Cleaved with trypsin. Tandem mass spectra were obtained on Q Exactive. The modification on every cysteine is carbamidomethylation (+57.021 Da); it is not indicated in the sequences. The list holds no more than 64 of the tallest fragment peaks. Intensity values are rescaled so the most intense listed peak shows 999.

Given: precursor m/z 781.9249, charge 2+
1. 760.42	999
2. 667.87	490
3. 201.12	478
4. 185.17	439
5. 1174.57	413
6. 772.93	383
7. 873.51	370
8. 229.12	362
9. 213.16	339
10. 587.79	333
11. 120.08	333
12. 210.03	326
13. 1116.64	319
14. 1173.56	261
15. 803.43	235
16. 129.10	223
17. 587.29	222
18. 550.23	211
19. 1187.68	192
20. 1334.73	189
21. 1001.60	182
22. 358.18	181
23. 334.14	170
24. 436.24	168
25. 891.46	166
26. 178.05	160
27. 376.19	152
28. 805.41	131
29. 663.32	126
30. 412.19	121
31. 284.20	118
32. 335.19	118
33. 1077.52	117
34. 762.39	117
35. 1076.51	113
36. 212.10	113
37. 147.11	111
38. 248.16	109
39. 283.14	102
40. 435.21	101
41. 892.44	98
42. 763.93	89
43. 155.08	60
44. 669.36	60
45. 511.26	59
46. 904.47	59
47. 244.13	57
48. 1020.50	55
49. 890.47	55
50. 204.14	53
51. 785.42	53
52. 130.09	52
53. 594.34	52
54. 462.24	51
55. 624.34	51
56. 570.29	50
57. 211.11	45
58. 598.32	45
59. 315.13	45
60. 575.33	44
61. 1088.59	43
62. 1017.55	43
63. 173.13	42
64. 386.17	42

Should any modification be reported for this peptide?
No modifications to list.

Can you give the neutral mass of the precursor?
By the relation M = (m/z − 1.00728) × 2, M is 1561.835 Da.

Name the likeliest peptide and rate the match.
{"EVFADKLPNITSTK": 0.99}

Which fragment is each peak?
120.08: imm F
129.10: y1-H2O
130.09: y1-NH3
147.11: y1
201.12: a2
211.11: b2-H2O
212.10: int. PN
229.12: b2
244.13: int. DK
248.16: y2
334.14: int. FAD
335.19: y3
358.18: b3-H2O
376.19: b3
436.24: y4
462.24: int. FADK
594.34: y11++
667.87: y12++
760.42: y7
772.93: prec-H2O++
785.42: b7-H2O
803.43: b7
873.51: y8
1001.60: y9
1116.64: y10
1187.68: y11
1334.73: y12

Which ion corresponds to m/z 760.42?
m/z 760.42: y7, the last 7 residues (PNITSTK), charge 1+.

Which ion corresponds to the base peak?
What appears at m/z 760.42 is y7, namely the last 7 residues (PNITSTK), charge 1+.

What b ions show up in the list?
b2, b3 and b7.